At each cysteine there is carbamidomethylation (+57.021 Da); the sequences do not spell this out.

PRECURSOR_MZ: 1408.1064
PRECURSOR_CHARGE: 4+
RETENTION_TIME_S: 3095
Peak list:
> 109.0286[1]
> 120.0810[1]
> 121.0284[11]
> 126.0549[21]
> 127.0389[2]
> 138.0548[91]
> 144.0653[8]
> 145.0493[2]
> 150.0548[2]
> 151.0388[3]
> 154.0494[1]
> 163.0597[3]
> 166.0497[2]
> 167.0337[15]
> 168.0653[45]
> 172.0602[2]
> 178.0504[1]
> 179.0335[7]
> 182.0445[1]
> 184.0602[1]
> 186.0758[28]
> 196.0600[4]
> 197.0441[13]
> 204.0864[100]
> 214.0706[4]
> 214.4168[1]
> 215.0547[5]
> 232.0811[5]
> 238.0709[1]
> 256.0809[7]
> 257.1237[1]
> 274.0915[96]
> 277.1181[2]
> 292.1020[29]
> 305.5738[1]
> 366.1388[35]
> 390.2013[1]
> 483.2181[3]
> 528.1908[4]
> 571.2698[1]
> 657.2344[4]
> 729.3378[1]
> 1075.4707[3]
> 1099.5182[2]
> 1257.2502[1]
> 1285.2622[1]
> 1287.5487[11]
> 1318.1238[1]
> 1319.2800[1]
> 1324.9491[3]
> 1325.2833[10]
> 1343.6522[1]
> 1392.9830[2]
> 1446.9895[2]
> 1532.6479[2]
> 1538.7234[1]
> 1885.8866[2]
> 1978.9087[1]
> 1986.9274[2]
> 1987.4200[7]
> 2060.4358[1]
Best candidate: FELLGCELHGCSEPLGLKNNTIPDSQMSASSSYK carrying about 1858 Da of N-glycan of unsettled composition, taking the precursor as the M+2 isotope peak, probability 0.90
Annotated peaks: 571.2698 y5, 729.3378 y7 +SA, 1075.4707 y10 +SQM, 1287.5487 y12 +PD, 277.1181 b2 +FE, 390.2013 b3 +L, 1099.5182 b9, 1532.6479 b13, 138.0548 HexNAc fragment oxonium, 144.0653 HexNAc fragment oxonium, 168.0653 HexNAc-2H2O oxonium, 186.0758 HexNAc-H2O oxonium, 204.0864 HexNAc oxonium, 366.1388 HexHexNAc oxonium, 528.1908 Hex2HexNAc oxonium, 1257.2502 Y0+++, 1324.9491 Y1+++, 1986.9274 Y1++, 120.0810 imm F, 1325.2833 Y1+++ M+1, 1987.4200 Y1++ M+1

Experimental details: The specimen is from Mus musculus. Experimental condition: treatment: pulsed SILAC heavy lysine diet. Cleavage enzyme: trypsin. The fragmentation method was HCD.